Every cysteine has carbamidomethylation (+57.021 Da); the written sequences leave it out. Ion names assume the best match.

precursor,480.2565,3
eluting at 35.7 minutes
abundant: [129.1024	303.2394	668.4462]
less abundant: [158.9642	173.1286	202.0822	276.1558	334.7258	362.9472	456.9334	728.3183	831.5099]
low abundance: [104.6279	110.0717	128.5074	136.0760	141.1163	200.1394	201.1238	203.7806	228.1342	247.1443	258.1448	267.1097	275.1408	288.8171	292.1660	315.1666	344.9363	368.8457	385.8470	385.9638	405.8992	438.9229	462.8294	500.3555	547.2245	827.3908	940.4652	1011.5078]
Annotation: 129.1024 [y1-H2O]; 173.1286 [a2]; 276.1558 [y2]; 728.3183 [y6]; 258.1448 [y2-H2O]; 1011.5078 [y9]; 110.0717 [Imm-H]; 201.1238 [b2]; 315.1666 [b3]; 827.3908 [y7]
Interpretation: LSNLALVHEADEK - 99%
Molecular formula: C62H103N17O22
Theoretical neutral mass: 1437.7464 Da
Precursor error: +0.9 ppm
Matched intensity: 34%
Cleavages seen: 6 of 12
Protein: Large ribosomal subunit protein bL35 (rpmI, P48959)
Position in protein: 46-58
Protein's organism: Synechocystis sp.
Measured neutral mass: 1437.748 Da
Order not fixed by the main ion series: L1-S2, A5-L6, H8-D11, E12-K13

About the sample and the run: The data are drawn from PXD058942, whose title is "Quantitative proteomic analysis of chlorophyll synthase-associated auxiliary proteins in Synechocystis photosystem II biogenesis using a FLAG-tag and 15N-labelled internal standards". Sample source (organism): Synechocystis sp. PCC 6803. The study examines how chlorophyll synthase (ChlG) associates with Ycf39 and the high-light-inducible proteins HliC and HliD during photosystem II biogenesis in Synechocystis. FLAG-tagged ChlG complexes were pulled down from thylakoid membranes and quantified by mass spectrometry against 15N-labelled artificial protein standards. The deposited runs are two replicate pulldowns from the HliC knock-out strain after a shift to high light. Recorded for this sample: strain: FLAG-ChlG/ΔchlG/ΔhliC; genotype: FLAG-tagged ChlG, chlG deletion, hliC knockout; material: thylakoid membranes; treatment: high light (300 µmol photons m-2 s-1); time: 2 h high light; medium: BG11; extract: anti-FLAG pulldown of FLAG-ChlG complexes. Enzyme used for proteolysis: trypsin. Tandem mass spectra were obtained on Q Exactive HF.